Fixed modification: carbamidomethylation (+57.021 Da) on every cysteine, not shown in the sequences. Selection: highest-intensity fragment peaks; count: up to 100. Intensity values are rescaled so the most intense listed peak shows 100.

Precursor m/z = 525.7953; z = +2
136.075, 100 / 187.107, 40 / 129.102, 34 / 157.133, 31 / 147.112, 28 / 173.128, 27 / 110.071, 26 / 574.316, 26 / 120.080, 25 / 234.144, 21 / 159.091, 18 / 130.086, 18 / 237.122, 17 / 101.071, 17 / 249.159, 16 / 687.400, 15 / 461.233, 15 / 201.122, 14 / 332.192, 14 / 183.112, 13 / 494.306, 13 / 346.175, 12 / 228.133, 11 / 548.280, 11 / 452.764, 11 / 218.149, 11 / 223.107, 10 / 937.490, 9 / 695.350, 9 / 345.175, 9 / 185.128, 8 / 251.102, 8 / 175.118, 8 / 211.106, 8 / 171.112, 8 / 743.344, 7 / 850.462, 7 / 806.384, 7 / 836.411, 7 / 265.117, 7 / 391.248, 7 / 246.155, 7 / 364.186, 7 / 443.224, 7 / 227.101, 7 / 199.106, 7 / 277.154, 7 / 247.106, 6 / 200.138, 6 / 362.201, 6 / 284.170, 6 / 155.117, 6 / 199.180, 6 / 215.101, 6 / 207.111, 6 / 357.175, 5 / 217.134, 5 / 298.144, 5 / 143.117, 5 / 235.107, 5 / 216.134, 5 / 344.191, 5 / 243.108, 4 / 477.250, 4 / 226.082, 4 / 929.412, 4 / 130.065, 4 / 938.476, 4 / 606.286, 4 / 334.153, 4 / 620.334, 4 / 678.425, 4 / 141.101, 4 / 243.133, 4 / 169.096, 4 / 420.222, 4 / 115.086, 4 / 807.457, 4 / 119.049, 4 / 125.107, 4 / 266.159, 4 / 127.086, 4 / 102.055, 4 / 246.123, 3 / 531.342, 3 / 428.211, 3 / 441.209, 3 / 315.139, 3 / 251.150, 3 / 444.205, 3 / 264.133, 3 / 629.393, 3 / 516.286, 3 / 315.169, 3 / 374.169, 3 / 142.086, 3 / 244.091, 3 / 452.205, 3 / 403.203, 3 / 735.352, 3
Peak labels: imm(E) at 102.055, y(1)-H2O at 129.102, y(1)-NH3 at 130.086, imm(Y) at 136.075, y(1) at 147.112, a(2) at 173.128, b(2)-H2O at 183.112, y(2)-H2O at 200.138, b(2) at 201.122, y(2) at 218.149, y(3)-NH3 at 315.169, y(3) at 332.192, b(3)-H2O at 346.175, int(IEN) at 357.175, b(3) at 364.186, int(IENA) at 428.211, y(4)-H2O at 443.224, y(4)-NH3 at 444.205, y(4) at 461.233, y(5) at 574.316, y(6) at 687.400, y(7) at 850.462, y(8) at 937.490
Candidates:
1. LSYLIENAK, firm
Molecular formula: C48H79N11O15; Precursor mass error: +0.3 ppm; Explained intensity: 40%; Bond coverage: 8 of 8; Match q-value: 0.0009; Precursor neutral mass: 1049.576 Da

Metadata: Proteins were subjected to digestion with trypsin. Fragmentation by HCD; spectra measured on Q Exactive.